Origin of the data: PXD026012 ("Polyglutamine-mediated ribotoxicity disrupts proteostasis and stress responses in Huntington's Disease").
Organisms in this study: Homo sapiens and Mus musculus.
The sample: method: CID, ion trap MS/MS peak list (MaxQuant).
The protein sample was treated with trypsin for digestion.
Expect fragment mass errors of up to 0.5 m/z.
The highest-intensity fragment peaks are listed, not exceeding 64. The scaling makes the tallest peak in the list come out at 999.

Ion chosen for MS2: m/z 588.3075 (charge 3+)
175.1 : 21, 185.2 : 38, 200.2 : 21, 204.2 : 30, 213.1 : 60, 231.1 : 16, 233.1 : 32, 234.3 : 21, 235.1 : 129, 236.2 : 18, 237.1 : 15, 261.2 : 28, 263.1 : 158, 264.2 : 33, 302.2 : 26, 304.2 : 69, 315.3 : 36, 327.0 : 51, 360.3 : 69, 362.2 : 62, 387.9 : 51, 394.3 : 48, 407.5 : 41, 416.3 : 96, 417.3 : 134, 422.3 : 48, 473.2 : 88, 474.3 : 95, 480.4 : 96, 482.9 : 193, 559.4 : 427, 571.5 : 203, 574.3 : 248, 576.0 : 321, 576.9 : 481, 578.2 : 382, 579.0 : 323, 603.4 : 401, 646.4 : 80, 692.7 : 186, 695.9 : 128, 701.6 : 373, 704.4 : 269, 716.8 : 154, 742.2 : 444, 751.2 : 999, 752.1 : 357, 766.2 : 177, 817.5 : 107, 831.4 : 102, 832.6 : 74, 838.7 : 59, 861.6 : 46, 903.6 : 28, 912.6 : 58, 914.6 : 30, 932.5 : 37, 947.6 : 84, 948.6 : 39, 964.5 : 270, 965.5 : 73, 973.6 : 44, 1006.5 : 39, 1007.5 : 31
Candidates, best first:
- VYVGNLGTGAGK[Carbamyl]GELER, 55%
- anything else, 45%
Observed mass: 1761.901 Da
Peaks accounted for: 175.1 is y1 +R | 304.2 is y2 +E | 417.3 is y3 +L | 603.4 is y5 +GE | 387.9 is y6(2+) +K[Carbamyl] | 831.4 is y7 +G | 416.3 is y7(2+) | 480.4 is y9(2+) +GA | 559.4 is y11(2+) +GT | 701.6 is y14(2+) +GNL | 751.2 is y15(2+) +V | 263.1 is b2 +VY | 362.2 is b3 +V | 646.4 is b6 +GNL | 861.6 is b9 +GTG | 932.5 is b10 +A | 914.6 is b10-H2O | 235.1 is a2